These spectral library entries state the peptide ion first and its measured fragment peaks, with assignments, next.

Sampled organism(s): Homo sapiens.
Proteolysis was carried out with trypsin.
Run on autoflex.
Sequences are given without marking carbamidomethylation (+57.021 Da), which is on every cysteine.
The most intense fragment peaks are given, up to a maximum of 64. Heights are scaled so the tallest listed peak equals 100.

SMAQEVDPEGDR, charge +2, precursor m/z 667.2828
MZ:219.0776, int:18, ann:b2;
MZ:249.1536, int:13;
MZ:278.1089, int:11;
MZ:284.1293, int:12;
MZ:312.1244, int:13;
MZ:324.1592, int:11;
MZ:329.1421, int:23, ann:AQE internal;
MZ:329.1748, int:12;
MZ:418.1728, int:32, ann:b4;
MZ:426.7277, int:15;
MZ:491.2201, int:16;
MZ:493.2116, int:10;
MZ:494.1651, int:12;
MZ:501.2148, int:12;
MZ:513.7231, int:24, ann:y9-18^2;
MZ:526.2147, int:11;
MZ:529.1465, int:11;
MZ:534.2285, int:12;
MZ:534.2869, int:12;
MZ:540.7243, int:13;
MZ:544.7562, int:17;
MZ:547.2188, int:29, ann:b5;
MZ:547.7687, int:12;
MZ:548.2156, int:11;
MZ:549.7300, int:36, ann:y10-17^2;
MZ:552.7426, int:10;
MZ:553.2693, int:24;
MZ:558.2195, int:11;
MZ:558.2494, int:11, ann:y10^2;
MZ:560.1222, int:14;
MZ:573.2551, int:51, ann:y5;
MZ:574.2695, int:14;
MZ:584.7120, int:11;
MZ:594.7573, int:13;
MZ:598.2791, int:19;
MZ:602.2565, int:12;
MZ:604.2908, int:12;
MZ:606.2082, int:11;
MZ:614.2794, int:10;
MZ:621.2356, int:10;
MZ:629.7819, int:14;
MZ:636.5425, int:12;
MZ:639.9901, int:12;
MZ:644.7681, int:17;
MZ:646.8091, int:12;
MZ:657.7865, int:18;
MZ:658.2705, int:18, ann:prec-18^2;
MZ:659.3030, int:25;
MZ:688.2842, int:97, ann:y6;
MZ:689.2993, int:13;
MZ:762.3049, int:19;
MZ:779.4158, int:10;
MZ:787.3539, int:92, ann:y7;
MZ:831.3586, int:11;
MZ:868.3802, int:12;
MZ:887.9125, int:14;
MZ:907.4598, int:11;
MZ:916.3950, int:100, ann:y8;
MZ:945.4053, int:32;
MZ:1044.4652, int:29, ann:y9;
MZ:1059.4808, int:21;
MZ:1060.4978, int:11;
MZ:1115.4978, int:46, ann:y10;
MZ:1116.5007, int:49, ann:y10 M+1
ID confidence: 99%

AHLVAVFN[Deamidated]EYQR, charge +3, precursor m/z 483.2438
MZ:105.0251, int:1;
MZ:107.4709, int:1;
MZ:138.4190, int:1;
MZ:156.6729, int:1;
MZ:207.4435, int:1;
MZ:225.4486, int:1;
MZ:241.9057, int:1;
MZ:251.5199, int:1;
MZ:276.1523, int:8;
MZ:285.1354, int:7;
MZ:290.1442, int:14;
MZ:345.1968, int:7;
MZ:348.8794, int:1;
MZ:350.2214, int:15;
MZ:380.6450, int:12;
MZ:382.3151, int:3;
MZ:382.8397, int:3;
MZ:384.1527, int:8;
MZ:406.1694, int:23;
MZ:411.6823, int:3;
MZ:415.5968, int:1;
MZ:421.2571, int:11, ann:b4;
MZ:437.8505, int:1;
MZ:466.2368, int:30, ann:y3;
MZ:466.2989, int:8;
MZ:467.9254, int:1;
MZ:492.2882, int:35, ann:b5;
MZ:492.3011, int:11;
MZ:493.2993, int:46;
MZ:514.3111, int:11;
MZ:520.3862, int:1;
MZ:528.5987, int:1;
MZ:563.3626, int:24, ann:a6;
MZ:573.7616, int:10;
MZ:578.2560, int:5, ann:y4-17;
MZ:588.3838, int:7;
MZ:591.3604, int:64, ann:b6;
MZ:592.9965, int:3;
MZ:595.2827, int:72, ann:y4;
MZ:608.3893, int:1;
MZ:619.2357, int:1;
MZ:639.8105, int:19;
MZ:684.1667, int:6;
MZ:691.3284, int:8;
MZ:692.2939, int:23, ann:y5-18;
MZ:694.3433, int:24;
MZ:701.4995, int:4;
MZ:710.3120, int:100, ann:y5;
MZ:711.3028, int:7;
MZ:711.3365, int:6;
MZ:712.8605, int:7;
MZ:717.4254, int:4;
MZ:742.4489, int:17;
MZ:783.3716, int:8;
MZ:788.4490, int:9;
MZ:839.3564, int:9, ann:y6-18;
MZ:839.4341, int:6;
MZ:853.4564, int:12, ann:b8;
MZ:857.3738, int:14, ann:y6;
MZ:857.3877, int:14;
MZ:870.4828, int:13;
MZ:939.4579, int:8;
MZ:982.5027, int:6, ann:b9;
MZ:1139.5856, int:12
ID confidence: 98%